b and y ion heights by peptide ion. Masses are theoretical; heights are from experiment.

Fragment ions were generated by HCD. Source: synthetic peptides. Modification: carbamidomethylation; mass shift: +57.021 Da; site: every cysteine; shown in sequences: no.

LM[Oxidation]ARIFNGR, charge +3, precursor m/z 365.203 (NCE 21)
'232.140' '10' <y2>
'244.636' '20' <b4++>
'261.127' '30' <b2>
'301.178' '10' <b5++>
'346.183' '60' <y3>
'381.722' '30' <y6++>
'417.241' '829' <y7++>
'488.265' '10' <b4>
'490.758' '999' <y8++>
'493.252' '50' <y4>
'601.349' '20' <b5>
'606.336' '20' <y5>

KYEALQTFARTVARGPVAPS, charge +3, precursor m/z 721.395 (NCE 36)
'203.103' '999' <y2>
'274.140' '125' <y3>
'292.166' '200' <b2>
'421.208' '100' <b3>
'492.245' '50' <b4>
'527.282' '25' <y6>
'591.341' '25' <y12++>
'605.329' '50' <b5>
'664.875' '50' <y13++>
'683.383' '50' <y7>
'715.399' '125' <y14++>
'754.421' '75' <y8>
'779.428' '225' <y15++>
'835.970' '275' <y16++>
'853.489' '25' <y9>
'871.489' '500' <y17++>
'936.010' '875' <y18++>
'954.537' '75' <y10>
'1017.542' '700' <y19++>

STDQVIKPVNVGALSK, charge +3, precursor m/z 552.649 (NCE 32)
'147.113' '80' <y1>
'189.087' '410' <b2>
'234.145' '210' <y2>
'287.682' '20' <y6++>
'304.114' '70' <b3>
'347.229' '100' <y3>
'418.266' '50' <y4>
'432.173' '120' <b4>
'442.764' '250' <y9++>
'475.287' '360' <y5>
'506.811' '390' <y10++>
'531.241' '90' <b5>
'563.353' '130' <y11++>
'574.356' '130' <y6>
'612.887' '180' <y12++>
'644.325' '30' <b6>
'676.917' '160' <y13++>
'688.399' '240' <y7>
'734.430' '470' <y14++>
'784.954' '40' <y15++>
'787.467' '70' <y8>
'884.520' '999' <y9>
'1012.615' '180' <y10>
'1082.584' '30' <b10>
'1125.699' '90' <y11>
'1224.767' '20' <y12>

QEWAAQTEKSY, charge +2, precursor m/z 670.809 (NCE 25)
'182.081' '300' <y1>
'258.108' '609' <b2>
'269.113' '440' <y2>
'397.208' '450' <y3>
'444.188' '250' <b3>
'515.225' '140' <b4>
'526.251' '240' <y4>
'542.259' '210' <y9++>
'580.273' '170' <b10++>
'586.262' '120' <b5>
'627.298' '639' <y5>
'755.357' '470' <y6>
'826.394' '999' <y7>
'897.431' '769' <y8>
'944.411' '80' <b8>
'1083.510' '879' <y9>
'1212.553' '100' <y10>